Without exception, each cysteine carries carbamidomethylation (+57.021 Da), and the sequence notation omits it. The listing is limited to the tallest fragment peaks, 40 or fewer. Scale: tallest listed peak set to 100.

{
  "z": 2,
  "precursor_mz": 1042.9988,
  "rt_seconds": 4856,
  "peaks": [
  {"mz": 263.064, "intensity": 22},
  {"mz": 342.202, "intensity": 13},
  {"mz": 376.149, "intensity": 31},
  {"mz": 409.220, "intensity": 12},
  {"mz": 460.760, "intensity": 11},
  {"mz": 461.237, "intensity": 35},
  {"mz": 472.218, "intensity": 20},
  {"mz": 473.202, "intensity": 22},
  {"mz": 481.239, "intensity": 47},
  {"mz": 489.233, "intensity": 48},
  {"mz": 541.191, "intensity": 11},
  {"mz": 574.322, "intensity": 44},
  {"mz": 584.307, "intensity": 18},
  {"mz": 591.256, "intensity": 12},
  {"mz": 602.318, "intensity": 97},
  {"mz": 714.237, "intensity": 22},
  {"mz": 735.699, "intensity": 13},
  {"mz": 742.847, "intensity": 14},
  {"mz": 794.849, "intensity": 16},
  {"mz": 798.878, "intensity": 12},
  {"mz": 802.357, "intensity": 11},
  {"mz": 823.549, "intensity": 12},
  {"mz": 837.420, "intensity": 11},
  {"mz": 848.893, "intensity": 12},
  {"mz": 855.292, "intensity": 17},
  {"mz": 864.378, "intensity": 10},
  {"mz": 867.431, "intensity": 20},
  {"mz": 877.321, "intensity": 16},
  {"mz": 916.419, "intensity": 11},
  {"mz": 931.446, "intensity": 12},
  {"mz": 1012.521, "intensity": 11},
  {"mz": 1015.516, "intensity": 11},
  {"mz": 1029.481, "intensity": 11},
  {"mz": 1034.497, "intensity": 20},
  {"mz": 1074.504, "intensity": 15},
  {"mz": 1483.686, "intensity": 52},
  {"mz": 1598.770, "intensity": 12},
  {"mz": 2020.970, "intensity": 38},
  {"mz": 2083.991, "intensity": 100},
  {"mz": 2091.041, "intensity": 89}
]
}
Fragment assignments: b2 263.064, b3 376.149, a4 461.237, int. PEM(+15.99)V 473.202, y4 481.239, b4 489.233, a5 574.322, b5-H2O 584.307, b5 602.318, y15^2+ 798.878, y8 867.431, precursor-NH3^2+ 1034.497, b9 1074.504, y14 1483.686
Hits:
1) DM(+15.99)IILPEM(+15.99)VGSMVGVYNGK, 90%
Monoisotopic mass: 2083.9992 Da | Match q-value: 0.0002 | Protein match: Small ribosomal subunit protein uS19 (RPS15, Q56K10) | Species: Bos taurus | Precursor neutral mass: 2083.983 Da | Residues whose order the peaks leave open: D1-M2, P6-V9, G10-S11, M12-V15, Y16-K19

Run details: The biological material was derived from Bos taurus. enzyme=trypsin. Instrument = timsTOF.